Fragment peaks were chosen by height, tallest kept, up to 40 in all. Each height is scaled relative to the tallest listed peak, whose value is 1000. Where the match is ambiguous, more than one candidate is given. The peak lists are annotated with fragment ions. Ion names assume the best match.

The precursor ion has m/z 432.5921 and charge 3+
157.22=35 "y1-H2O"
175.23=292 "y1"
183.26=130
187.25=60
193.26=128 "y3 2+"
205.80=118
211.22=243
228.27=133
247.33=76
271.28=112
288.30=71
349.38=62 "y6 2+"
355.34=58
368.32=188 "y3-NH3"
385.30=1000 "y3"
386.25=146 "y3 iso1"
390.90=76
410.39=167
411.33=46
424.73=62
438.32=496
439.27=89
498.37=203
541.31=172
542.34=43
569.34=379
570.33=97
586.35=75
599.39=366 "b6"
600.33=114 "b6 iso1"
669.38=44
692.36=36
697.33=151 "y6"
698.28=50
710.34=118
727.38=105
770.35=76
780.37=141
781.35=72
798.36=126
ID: LLVSEGVNVIPR (confidence 0.25) / RQSRNGVPLLR (confidence 0.15)
Different peptides fit this precursor.
Measured neutral mass: 1294.754 Da

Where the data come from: The digesting enzyme was trypsin. Instrument used: Orbitrap Fusion. Fragmentation used: HCD. Fragment tolerance: 0.5 m/z.